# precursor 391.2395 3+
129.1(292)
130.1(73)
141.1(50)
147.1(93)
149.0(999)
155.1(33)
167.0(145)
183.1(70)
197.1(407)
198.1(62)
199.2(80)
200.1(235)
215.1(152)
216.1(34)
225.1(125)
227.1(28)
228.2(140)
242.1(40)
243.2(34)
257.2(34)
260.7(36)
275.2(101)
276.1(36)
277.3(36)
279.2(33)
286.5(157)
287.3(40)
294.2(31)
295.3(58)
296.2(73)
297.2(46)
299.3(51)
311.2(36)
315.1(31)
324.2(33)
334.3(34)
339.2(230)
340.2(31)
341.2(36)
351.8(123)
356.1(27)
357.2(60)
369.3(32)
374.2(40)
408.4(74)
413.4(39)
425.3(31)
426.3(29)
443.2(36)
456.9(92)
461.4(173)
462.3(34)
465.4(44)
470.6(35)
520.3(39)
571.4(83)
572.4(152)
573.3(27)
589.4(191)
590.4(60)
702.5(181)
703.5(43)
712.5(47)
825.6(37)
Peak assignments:
147.1 y1 +K
275.2 y2 +K
374.2 y3 +V
461.4 y4 +S
589.4 y5 +Q
295.3 y5^2
197.1 y5^3
702.5 y6 +I
351.8 y6^2
408.4 y7^2 +L
465.4 y8^2 +N
357.2 b3 +ELN
129.1 y1-H2O
257.2 y2-H2O
571.4 y5-H2O
572.4 y5-NH3
225.1 b2-H2O
339.2 b3-H2O
215.1 a2
462.3 y4 M+1
573.3 y5-NH3 M+1
590.4 y5 M+1
703.5 y6 M+1
Best candidate: ELNLIQSVKK 99%
Molecular formula: C52H94N14O16; Mass error: -0.5 ppm; Share of listed intensity explained: 46%; Cleavages seen: 8 of 9; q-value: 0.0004; Source protein: Flagellar Assembly Protein A N-terminal region domain-containing protein (Ccel_2021, B8I3M4); Position in protein: 109-118; Measured neutral mass: 1170.697 Da; Residues whose order the peaks leave open: E1-L2

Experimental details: Recorded for this sample: organism: Ruminiclostridium cellulolyticum + Desulfovibrio vulgaris + Methanospirillum hungatei + Methanosaeta concilii; strain: H10 + Hildenborough + JF-1 + GP6; material: cells (quad-culture cell pellet); medium: modified VM medium with 10 g/L cellulose. Protein cleavage by trypsin. Spectra from LTQ Orbitrap Elite, fragmentation method HCD. MS2 resolution: low (0.5 m/z tolerance).